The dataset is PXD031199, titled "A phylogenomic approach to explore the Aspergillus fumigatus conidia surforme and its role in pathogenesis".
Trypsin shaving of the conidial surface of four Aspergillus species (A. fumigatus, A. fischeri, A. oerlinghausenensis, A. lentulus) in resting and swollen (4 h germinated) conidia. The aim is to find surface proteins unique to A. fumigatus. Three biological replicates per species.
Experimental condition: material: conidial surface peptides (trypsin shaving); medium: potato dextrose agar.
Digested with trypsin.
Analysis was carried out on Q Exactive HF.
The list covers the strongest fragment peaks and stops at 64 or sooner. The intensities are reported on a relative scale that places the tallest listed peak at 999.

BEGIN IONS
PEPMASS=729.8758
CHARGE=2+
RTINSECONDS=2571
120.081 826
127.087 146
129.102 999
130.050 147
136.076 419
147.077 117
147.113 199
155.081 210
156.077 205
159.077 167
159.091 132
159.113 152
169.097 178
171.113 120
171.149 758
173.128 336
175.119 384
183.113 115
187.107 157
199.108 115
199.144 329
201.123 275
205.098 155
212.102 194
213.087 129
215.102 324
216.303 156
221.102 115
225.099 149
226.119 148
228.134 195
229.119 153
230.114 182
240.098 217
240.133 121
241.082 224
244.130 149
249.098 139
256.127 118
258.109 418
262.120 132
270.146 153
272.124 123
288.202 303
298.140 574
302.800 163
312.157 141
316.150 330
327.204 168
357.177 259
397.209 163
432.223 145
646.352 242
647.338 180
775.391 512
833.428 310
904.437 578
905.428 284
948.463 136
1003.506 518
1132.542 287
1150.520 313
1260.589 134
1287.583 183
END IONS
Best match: VVQEVEETLREQ (99%)
Formula: C61H103N17O24; Precursor error: +0.6 ppm; Explained intensity: 29%; Measured neutral mass: 1457.737 Da
Assigned peaks: 171.149 is a2, 904.437 is y7, 1003.506 is y8, 775.391 is y6, 258.109 is y2-18, 199.144 is b2, 1132.542 is y9, 357.177 is int. VQE, 646.352 is y5, 327.204 is b3, 130.050 is y1-17, 432.223 is y3, 1260.589 is y10, 147.077 is y1